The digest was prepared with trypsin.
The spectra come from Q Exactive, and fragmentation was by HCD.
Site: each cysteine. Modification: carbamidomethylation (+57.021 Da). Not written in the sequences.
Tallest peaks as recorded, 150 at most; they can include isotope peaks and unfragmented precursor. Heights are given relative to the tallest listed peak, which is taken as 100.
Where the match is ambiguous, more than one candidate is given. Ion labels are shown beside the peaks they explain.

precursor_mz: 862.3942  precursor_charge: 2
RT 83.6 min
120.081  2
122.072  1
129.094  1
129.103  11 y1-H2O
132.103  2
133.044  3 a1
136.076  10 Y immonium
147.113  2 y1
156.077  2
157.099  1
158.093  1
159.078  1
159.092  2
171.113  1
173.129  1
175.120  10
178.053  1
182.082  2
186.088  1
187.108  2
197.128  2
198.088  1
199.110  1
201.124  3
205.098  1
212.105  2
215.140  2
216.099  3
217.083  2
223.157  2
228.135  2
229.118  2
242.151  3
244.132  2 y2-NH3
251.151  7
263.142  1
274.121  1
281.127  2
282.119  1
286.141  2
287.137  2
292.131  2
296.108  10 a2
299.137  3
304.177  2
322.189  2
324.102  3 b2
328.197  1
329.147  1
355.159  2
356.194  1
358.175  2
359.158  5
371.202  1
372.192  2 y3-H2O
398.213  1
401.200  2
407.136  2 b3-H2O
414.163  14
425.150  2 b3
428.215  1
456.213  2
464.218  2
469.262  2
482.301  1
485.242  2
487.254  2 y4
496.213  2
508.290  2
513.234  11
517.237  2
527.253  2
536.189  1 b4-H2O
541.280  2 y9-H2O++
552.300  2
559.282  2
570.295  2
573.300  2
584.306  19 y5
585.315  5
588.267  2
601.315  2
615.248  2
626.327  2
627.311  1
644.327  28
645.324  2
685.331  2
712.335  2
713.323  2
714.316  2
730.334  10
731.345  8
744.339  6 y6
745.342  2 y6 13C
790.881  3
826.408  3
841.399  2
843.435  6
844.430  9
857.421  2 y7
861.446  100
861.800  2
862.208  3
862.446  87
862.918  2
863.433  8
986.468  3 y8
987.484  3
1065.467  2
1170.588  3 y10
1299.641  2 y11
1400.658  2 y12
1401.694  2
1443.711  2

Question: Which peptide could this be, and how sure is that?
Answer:
1) CYTEAIELCPPENK, 99%

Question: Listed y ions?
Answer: y1, y4, y5, y6, y7, y8, y10, y11 and y12.

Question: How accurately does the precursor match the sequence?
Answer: Theory gives m/z 862.3869; the error is then +8.4 ppm.

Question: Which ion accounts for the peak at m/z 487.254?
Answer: m/z 487.254 is identified as y4, representing the last 4 residues (PENK), charge 1+.

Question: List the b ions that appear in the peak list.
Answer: b2 and b3.